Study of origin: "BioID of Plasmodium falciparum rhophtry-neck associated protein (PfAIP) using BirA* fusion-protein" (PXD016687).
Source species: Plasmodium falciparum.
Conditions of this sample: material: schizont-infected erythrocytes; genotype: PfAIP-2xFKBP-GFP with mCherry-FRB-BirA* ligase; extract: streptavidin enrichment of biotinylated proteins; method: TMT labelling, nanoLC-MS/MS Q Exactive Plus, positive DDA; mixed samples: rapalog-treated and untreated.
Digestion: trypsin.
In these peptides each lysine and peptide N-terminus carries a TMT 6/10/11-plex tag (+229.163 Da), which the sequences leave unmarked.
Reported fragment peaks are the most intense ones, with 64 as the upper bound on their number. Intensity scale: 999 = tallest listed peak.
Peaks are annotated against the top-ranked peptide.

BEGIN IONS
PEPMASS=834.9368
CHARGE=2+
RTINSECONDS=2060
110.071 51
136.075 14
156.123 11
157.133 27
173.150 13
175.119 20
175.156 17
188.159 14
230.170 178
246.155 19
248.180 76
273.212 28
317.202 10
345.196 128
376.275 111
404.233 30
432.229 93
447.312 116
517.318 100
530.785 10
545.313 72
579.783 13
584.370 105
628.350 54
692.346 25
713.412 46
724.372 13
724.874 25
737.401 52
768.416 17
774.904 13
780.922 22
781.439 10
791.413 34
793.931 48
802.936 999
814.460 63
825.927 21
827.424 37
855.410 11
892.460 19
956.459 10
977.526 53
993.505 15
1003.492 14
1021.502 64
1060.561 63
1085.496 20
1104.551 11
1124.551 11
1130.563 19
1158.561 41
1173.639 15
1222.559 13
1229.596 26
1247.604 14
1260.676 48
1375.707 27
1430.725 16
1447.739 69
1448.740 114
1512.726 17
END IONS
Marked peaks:
376.275  y1 +K
447.312  y2 +A
584.370  y3 +H
713.412  y4 +E
814.460  y5 +T
977.526  y6 +Y
1124.551  y7 +M[Oxidation]
345.196  b1 +D
432.229  b2 +S
545.313  b3 +I
692.346  b4 +M[Oxidation]
855.410  b5 +Y
956.459  b6 +T
1085.496  b7 +E
1222.559  b8 +H
1060.561  y7-CH4SO
1173.639  y8-CH4SO
1260.676  y9-CH4SO
628.350  b4-CH4SO
791.413  b5-CH4SO
892.460  b6-CH4SO
1021.502  b7-CH4SO
1158.561  b8-CH4SO
1229.596  b9-CH4SO
317.202  a1
404.233  a2
517.318  a3
802.936  prec-CH4SO^2
825.927  prec-H2O^2
110.071  immonium H
136.075  immonium Y
230.170  cleaved tag
Peptide: DSIM[Oxidation]YTEHAK
Confidence: 0.99
Next best: -
Formula: C67[13C]8H119N15[15N]2O23S; Error: -0.2 ppm; Cleavages seen: 9 of 9